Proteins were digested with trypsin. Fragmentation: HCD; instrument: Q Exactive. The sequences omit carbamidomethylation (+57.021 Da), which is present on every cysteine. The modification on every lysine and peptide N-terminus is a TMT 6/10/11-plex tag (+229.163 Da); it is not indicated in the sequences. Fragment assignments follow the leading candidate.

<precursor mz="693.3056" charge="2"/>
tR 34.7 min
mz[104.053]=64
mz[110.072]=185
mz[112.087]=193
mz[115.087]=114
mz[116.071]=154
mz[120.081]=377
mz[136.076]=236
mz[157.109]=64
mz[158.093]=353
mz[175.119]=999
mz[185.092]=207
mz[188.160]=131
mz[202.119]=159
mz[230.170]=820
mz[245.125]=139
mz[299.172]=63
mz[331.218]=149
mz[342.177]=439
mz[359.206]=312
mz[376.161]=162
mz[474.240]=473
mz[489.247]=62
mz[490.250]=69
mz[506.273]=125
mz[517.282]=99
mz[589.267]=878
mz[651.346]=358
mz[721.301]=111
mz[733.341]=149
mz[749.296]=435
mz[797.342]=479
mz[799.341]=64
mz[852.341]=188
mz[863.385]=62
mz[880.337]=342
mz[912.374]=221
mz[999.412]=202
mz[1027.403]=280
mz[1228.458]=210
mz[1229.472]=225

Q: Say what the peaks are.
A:
175.119	y1
589.267	b3
230.170	intact tag
797.342	y6
474.240	b2
342.177	y3-NH3
749.296	b4
120.081	imm(F)
158.093	y1-NH3
880.337	b5
1027.403	b6
912.374	y7
185.092	internal PS
999.412	a6
112.087	imm(R-NH3)
852.341	a5
331.218	a1
245.125	y2-NH3
506.273	y4
721.301	a4
157.109	y1-H2O
104.053	imm(M)
489.247	y4-NH3

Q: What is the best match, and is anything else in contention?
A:
#1 EDDCMFPSR, probability 0.99

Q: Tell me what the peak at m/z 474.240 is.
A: m/z 474.240 is assigned as b2, that is, the first 2 residues (ED), charge 1+.

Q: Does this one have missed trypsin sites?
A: It has none.

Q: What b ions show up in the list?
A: b2, b3, b4, b5 and b6.